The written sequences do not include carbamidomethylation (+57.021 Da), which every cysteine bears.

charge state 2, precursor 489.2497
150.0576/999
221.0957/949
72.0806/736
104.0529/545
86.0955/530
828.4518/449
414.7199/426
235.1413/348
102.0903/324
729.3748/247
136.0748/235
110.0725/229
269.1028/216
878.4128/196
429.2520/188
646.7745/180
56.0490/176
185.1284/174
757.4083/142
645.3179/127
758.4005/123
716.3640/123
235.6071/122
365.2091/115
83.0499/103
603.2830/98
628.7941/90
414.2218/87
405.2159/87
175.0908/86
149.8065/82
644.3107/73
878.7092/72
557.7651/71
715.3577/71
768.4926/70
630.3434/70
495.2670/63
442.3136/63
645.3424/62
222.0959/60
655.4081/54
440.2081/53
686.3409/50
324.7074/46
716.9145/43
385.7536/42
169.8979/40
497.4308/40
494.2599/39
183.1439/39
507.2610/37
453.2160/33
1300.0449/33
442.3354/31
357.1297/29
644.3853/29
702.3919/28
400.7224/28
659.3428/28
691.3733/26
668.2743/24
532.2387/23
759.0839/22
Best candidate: VYIHMIAM
Match probability: 90%
Mods: none
Cleavages seen: 5 of 7
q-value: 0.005
Observed mass: 976.485 Da
Residues whose order the peaks leave open: I3-M5
Fragment assignments:
150.0576/999 y1
221.0957/949 y2
72.0806/736 imm. V
104.0529/545 imm. M
86.0955/530 imm. L/I
828.4518/449 b7
414.7199/426 b7(2+)
235.1413/348 a2
102.0903/324 unassigned
729.3748/247 unassigned
136.0748/235 imm. Y
110.0725/229 imm. H
269.1028/216 int HM
878.4128/196 y7
429.2520/188 unassigned
646.7745/180 unassigned
56.0490/176 unassigned
185.1284/174 int IA
757.4083/142 b6
645.3179/127 unassigned
758.4005/123 unassigned
716.3640/123 unassigned
235.6071/122 unassigned
365.2091/115 unassigned
83.0499/103 unassigned
603.2830/98 unassigned
628.7941/90 unassigned
414.2218/87 unassigned
405.2159/87 unassigned
175.0908/86 unassigned
149.8065/82 unassigned
644.3107/73 b5
878.7092/72 unassigned
557.7651/71 unassigned
715.3577/71 y6
768.4926/70 unassigned
630.3434/70 unassigned
495.2670/63 b4-H2O
442.3136/63 unassigned
645.3424/62 unassigned
222.0959/60 unassigned
655.4081/54 unassigned
440.2081/53 unassigned
686.3409/50 unassigned
324.7074/46 unassigned
716.9145/43 unassigned
385.7536/42 unassigned
169.8979/40 unassigned
497.4308/40 unassigned
494.2599/39 unassigned
183.1439/39 unassigned
507.2610/37 unassigned
453.2160/33 unassigned
1300.0449/33 unassigned
442.3354/31 unassigned
357.1297/29 unassigned
644.3853/29 unassigned
702.3919/28 unassigned
400.7224/28 unassigned
659.3428/28 unassigned
691.3733/26 unassigned
668.2743/24 unassigned
532.2387/23 unassigned
759.0839/22 unassigned

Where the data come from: Protease for the digest: trypsin. Fragmentation | CID.